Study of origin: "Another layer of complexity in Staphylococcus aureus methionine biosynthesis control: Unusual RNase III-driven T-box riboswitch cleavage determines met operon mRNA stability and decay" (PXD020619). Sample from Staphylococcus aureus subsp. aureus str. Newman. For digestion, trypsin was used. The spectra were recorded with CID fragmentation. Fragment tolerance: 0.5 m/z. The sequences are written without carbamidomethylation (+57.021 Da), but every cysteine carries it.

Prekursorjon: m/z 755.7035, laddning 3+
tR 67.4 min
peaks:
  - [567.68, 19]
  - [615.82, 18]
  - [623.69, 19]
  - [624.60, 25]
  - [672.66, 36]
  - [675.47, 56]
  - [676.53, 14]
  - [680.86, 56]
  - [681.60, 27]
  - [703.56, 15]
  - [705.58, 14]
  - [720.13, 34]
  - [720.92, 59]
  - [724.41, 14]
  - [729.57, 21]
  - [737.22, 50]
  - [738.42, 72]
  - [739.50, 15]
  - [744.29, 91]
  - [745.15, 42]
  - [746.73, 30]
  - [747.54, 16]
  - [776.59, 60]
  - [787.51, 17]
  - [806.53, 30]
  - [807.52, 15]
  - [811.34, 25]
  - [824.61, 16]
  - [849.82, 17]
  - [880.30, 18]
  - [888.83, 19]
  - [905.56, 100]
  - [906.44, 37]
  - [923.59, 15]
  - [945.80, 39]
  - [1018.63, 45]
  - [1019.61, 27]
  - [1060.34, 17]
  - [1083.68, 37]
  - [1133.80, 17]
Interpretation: YEDREIVINNNETGEITQK (prob. 0.99)
Molecular formula: C95H153N27O37
Calculated monoisotopic mass: 2264.0921 Da
Precursor mass error: -1.5 ppm
Bond coverage: 8 of 18
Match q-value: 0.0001
Protein: Probable branched-chain-amino-acid aminotransferase (ilvE, P63512)
Position in protein: 314-332
Precursor neutral mass: 2264.089 Da
Order not shown by the fragments: Y1-I6, V7-I8, N10-E12, E15-I16, T17-Q18
Marked peaks: y10++ = 567.68, y11++ = 624.60, y6 = 675.47, y6 13C = 676.53, y12++ or b11++ = 680.86, y7 = 776.59, b6 = 806.53, b6 13C = 807.52, b14++ = 824.61, y8 or b7 = 905.56, b16++ = 945.80, b8 = 1018.63, b18++ = 1060.34